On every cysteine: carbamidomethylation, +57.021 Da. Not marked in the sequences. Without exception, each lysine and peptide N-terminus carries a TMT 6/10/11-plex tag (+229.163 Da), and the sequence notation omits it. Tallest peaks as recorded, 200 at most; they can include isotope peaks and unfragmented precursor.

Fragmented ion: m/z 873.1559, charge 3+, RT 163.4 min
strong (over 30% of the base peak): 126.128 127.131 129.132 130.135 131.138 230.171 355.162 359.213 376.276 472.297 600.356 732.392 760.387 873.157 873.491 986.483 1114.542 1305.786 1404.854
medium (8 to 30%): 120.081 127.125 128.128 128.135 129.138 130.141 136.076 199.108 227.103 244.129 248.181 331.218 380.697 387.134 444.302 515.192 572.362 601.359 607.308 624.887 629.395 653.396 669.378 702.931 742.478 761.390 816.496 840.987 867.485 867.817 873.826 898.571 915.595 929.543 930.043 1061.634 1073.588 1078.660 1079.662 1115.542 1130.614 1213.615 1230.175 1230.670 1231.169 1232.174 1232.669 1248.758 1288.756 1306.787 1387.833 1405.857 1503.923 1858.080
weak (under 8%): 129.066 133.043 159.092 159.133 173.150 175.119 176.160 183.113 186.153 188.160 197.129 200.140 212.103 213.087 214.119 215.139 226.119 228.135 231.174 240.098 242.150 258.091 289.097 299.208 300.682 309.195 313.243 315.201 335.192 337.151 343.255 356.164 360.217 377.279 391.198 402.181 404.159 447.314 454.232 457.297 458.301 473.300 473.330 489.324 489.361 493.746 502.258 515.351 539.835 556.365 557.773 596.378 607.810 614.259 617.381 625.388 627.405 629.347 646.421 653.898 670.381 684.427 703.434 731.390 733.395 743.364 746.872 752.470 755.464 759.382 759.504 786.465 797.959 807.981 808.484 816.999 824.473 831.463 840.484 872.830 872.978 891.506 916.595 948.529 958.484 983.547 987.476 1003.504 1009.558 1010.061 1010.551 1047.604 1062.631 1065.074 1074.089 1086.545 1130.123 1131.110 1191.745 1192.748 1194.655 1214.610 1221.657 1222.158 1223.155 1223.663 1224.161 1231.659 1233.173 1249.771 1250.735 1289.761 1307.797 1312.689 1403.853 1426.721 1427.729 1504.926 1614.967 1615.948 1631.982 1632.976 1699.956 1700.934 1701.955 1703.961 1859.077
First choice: EIQCPEQVVGGIYGVLNRK
Confidence: 0.99
PTMs: only the fixed ones; Mass error: -0.2 ppm; Share of listed intensity explained: 80%; From protein: Elongation factor 2 (EEF2, P13639); Protein's organism: Homo sapiens; Measured neutral mass: 2616.446 Da; Peptide ends: one end was not made by the enzyme
Fragment ions: 376.276 is y1; 646.421 is y3; 759.504 is y4; 915.595 is y6; 458.301 is y6^2; 1078.660 is y7; 539.835 is y7^2; 1191.745 is y8; 596.378 is y8^2; 1248.758 is y9; 624.887 is y9^2; 1305.786 is y10; 653.396 is y10^2; 1404.854 is y11; 702.931 is y11^2; 1503.923 is y12; 752.470 is y12^2; 1631.982 is y13; 816.496 is y13^2; 1858.080 is y15; 929.543 is y15^2; 1009.558 is y16^2; 1073.588 is y17^2; 1130.123 is y18^2; 359.213 is b1; 472.297 is b2; 600.356 is b3; 760.387 is b4; 986.483 is b6; 1114.542 is b7; 1213.615 is b8; 1312.689 is b9; 1426.721 is b11; 515.351 is y2-NH3; 629.395 is y3-NH3; 315.201 is y3-NH3^2; 742.478 is y4-NH3; 898.571 is y6-NH3; 1061.634 is y7-NH3; 1288.756 is y10-NH3; 1387.833 is y11-NH3; 1614.967 is y13-NH3; 807.981 is y13-NH3^2; 1065.074 is y17-NH3^2; 743.364 is b4-NH3; 331.218 is a1; 444.302 is a2; 572.362 is a3; 732.392 is a4; 958.484 is a6; 1086.545 is a7; 867.485 is p-NH3^3; 873.157 is p^3; 199.108 is PE-CO internal; 200.140 is QV-CO internal; 214.119 is VGG internal; 227.103 is PE internal; 228.135 is QV internal; 242.150 is IQ internal; 258.091 is CP internal; 289.097 is QC internal; 337.151 is PEQ-H2O internal; 355.162 is PEQ internal; 387.134 is CPE internal; 391.198 is GGIY internal; 402.181 is IQC internal; 454.232 is PEQV internal; 515.192 is QCPE internal; 133.043 is Imm-C(cam); 136.076 is Imm-Y; 230.171 is intact tag; 126.128 is reporter; 127.125 is reporter; 127.131 is reporter; 128.128 is reporter; 128.135 is reporter; 129.132 is reporter; 129.138 is reporter; 130.135 is reporter; 130.141 is reporter; 131.138 is reporter; 231.174 is intact tag 13C; 356.164 is PEQ internal 13C; 360.217 is b1 13C; 377.279 is y1 13C; 473.300 is b2 13C; 601.359 is b3 13C; 625.388 is y9^2 13C; 653.898 is y10^2 13C; 703.434 is y11^2 13C; 733.395 is a4 13C; 761.390 is b4 13C; 808.484 is y13-NH3^2 13C; 816.999 is y13^2 13C; 867.817 is p-NH3^3 13C; 873.491 is p^3 13C; 873.826 is p^3 13C2; 916.595 is y6 13C; 930.043 is y15^2 13C; 1010.061 is y16^2 13C; 1062.631 is y7-NH3 13C; 1074.089 is y17^2 13C; 1079.662 is y7 13C; 1115.542 is b7 13C; 1192.748 is y8 13C; 1214.610 is b8 13C; 1249.771 is y9 13C; 1289.761 is y10-NH3 13C; 1306.787 is y10 13C; 1307.797 is y10 13C2; 1405.857 is y11 13C; 1504.926 is y12 13C; 1632.976 is y13 13C; 1859.077 is y15 13C

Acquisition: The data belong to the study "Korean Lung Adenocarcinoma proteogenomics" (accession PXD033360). The sample was sourced from Homo sapiens. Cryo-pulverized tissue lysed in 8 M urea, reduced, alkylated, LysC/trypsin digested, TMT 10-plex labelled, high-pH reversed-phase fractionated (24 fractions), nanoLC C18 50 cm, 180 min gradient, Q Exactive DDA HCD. Sample details: material: lung tissue; clinical group: never-smoker lung adenocarcinoma without EGFR or ALK alteration; extract: tryptic peptides, high-pH reversed-phase fraction, global proteome; fraction: 12. Protease for the digest: trypsin. Peptides were fragmented with HCD and the spectra were recorded on Q Exactive.